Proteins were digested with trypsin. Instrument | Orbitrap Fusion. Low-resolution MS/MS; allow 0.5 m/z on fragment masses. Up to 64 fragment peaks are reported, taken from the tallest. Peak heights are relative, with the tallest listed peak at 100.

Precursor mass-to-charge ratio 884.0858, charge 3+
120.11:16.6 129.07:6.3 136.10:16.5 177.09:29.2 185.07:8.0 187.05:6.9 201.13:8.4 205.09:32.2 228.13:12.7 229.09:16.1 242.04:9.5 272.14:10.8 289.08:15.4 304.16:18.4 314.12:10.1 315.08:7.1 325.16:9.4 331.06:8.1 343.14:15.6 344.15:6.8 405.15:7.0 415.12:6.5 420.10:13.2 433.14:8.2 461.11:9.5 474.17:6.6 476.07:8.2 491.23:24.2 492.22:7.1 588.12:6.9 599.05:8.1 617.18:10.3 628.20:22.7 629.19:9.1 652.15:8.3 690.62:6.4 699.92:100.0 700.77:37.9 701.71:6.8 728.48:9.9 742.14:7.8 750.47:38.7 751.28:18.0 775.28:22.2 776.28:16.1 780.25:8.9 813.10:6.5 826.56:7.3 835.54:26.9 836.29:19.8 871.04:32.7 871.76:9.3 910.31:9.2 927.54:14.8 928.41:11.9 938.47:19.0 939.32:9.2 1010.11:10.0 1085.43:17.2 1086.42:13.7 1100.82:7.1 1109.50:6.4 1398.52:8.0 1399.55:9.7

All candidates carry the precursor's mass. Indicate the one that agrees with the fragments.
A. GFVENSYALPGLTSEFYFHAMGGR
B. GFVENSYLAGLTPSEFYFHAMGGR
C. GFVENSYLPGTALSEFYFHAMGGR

B, i.e. GFVENSYLAGLTPSEFYFHAMGGR. Matched b and y ion counts: 15 for A, 19 for B and 15 for C.

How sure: 99%
Fragment assignments: Imm-F 120.11; Imm-Y 136.10; a2 177.09; b2-H2O 187.05; b2 205.09; y3-NH3 272.14; y3 289.08; b3 304.16; a4 405.15; b4-H2O 415.12; y4 420.10; b4 433.14; y5-NH3 474.17; y5 491.23; y5 isotope 492.22; b6-NH3 617.18; y6 628.20; y6 isotope 629.19; y12²⁺ 699.92; y13²⁺ 750.47; y7 775.28; b7-NH3 780.25; y15-H2O²⁺ 826.56; y15²⁺ 835.54; y16²⁺ 871.04; b8 910.31; y17²⁺ 927.54; y8 or b17²⁺ 938.47; y9 1085.43; y9 isotope 1086.42; y20²⁺ 1109.50; y12 1398.52